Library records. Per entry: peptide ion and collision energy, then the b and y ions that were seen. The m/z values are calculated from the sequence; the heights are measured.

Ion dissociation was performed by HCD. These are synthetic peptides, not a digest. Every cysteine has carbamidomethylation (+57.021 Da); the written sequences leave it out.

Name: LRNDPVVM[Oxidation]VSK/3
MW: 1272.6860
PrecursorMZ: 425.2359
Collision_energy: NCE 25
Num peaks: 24
147.113 4 y1
234.145 8 y2
240.628 1 y4^2+
250.135 21 b4^2+
270.192 1 b2
290.162 13 y5^2+
298.661 34 b5^2+
333.213 11 y3
348.195 7 b6^2+
384.235 4 b3
388.223 10 y7^2+
397.730 2 b7^2+
471.247 2 b8^2+
480.249 27 y4
499.262 55 b4
564.298 1 b10^2+
579.317 100 y5
580.808 1 y10^2+
596.315 66 b5
678.385 8 y6
695.383 25 b6
775.438 5 y7
794.452 2 b7
941.487 1 b8

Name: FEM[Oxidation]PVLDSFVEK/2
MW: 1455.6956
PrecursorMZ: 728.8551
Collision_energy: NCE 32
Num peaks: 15
147.113 9 y1
276.155 9 y2
277.118 39 b2
375.224 7 y3
424.154 27 b3
517.282 9 y9^2+
522.292 6 y4
590.800 16 y10^2+
609.324 21 y5
620.275 1 b5
724.351 21 y6
837.435 28 y7
936.504 11 y8
1033.556 100 y9
1180.592 5 y10

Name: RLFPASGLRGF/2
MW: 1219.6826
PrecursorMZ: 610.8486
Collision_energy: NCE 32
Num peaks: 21
166.086 24 y1
223.108 35 y2
270.192 13 b2
379.209 6 y3
402.722 17 y8^2+
417.261 42 b3
476.256 7 y9^2+
492.293 3 y4
499.798 100 b9^2+
514.314 7 b4
528.309 20 b10^2+
549.314 7 y5
585.351 23 b5
636.346 14 y6
672.383 19 b6
707.383 14 y7
729.404 50 b7
804.436 99 y8
842.488 38 b8
951.505 57 y9
1064.589 48 y10

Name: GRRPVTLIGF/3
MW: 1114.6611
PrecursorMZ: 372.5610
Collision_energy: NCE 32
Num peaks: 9
166.086 100 y1
223.108 34 y2
334.204 59 b6^2+
390.746 73 b7^2+
447.288 15 b8^2+
475.798 29 b9^2+
649.392 8 y6
667.400 5 b6
780.484 16 b7

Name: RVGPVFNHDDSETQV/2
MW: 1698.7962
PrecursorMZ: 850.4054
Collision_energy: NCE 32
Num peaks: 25
118.086 2 y1
246.145 19 y2
256.177 10 b2
313.198 6 b3
347.193 15 y3
454.248 11 b8^2+
509.319 31 b5
511.762 45 b9^2+
569.275 93 b10^2+
612.791 58 b11^2+
656.388 29 b6
677.313 100 b12^2+
727.837 70 b13^2+
770.431 42 b7
791.866 59 b14^2+
907.490 30 b8
930.380 7 y8
1022.517 24 b9
1044.423 6 y9
1137.544 29 b10
1191.491 4 y10
1224.576 6 b11
1353.618 25 b12
1444.634 2 y13
1454.666 8 b13